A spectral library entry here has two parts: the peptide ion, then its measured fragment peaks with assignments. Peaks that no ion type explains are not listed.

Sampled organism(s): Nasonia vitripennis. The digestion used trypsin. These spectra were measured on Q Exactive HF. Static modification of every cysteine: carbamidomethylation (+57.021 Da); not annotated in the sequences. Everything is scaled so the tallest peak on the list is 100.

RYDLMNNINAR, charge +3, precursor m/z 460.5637
	104.053  100 "Imm-M"
	136.076  47 "Imm-Y"
	175.119  87 "y1"
	360.198  74 "y3"
	435.198  67 "b3"
	473.280  25 "y4"
	548.282  86 "b4"
	587.328  21 "y5"
	679.321  29 "b5"
	684.339  24 "y6-NH3"
	701.369  26 "y6"
	793.364  22 "b6"
	907.410  17 "b7"
Posterior probability: 0.90

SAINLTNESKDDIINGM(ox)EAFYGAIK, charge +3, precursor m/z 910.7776
	299.170  18 "AIN internal"
	386.201  37 "b4"
	388.253  16 "y4"
	499.286  18 "b5"
	551.316  33 "y5"
	698.382  48 "y6"
	769.419  45 "y7"
	892.424  15 "y16-NH3++"
	898.460  30 "y8"
	1008.455  72 "b19-NH3++"
	1008.960  100 "b19-NH3++ M+1"
	1038.521  14 "y10-CH4SO"
	1065.989  43 "y19++"
	1102.518  51 "y10"
	1116.531  20 "y20++"
	1152.561  46 "y11-CH4SO"
	1173.565  17 "b11"
	1199.547  18 "y11-NH3"
	1216.569  80 "y11"
	1221.579  41 "y22-NH3++"
	1288.606  50 "b12"
Posterior probability: 0.99

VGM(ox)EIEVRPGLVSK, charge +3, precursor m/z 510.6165
	129.102  100 "a2"
	130.086  35 "y1-NH3"
	147.112  59 "y1"
	157.097  32 "b2"
	215.139  35 "y4-NH3++"
	234.144  51 "y2"
	334.105  26 "GM(ox)E internal"
	428.273  24 "y8++"
	549.336  24 "y10++"
	613.859  48 "y11++"
	655.375  20 "y12-CH4SO++"
	683.889  74 "y13-CH4SO++"
	687.375  22 "y12++"
	687.875  27 "y12++ M+1"
	715.886  97 "y13++"
	855.538  20 "y8"
	984.581  35 "y9"
Posterior probability: 0.99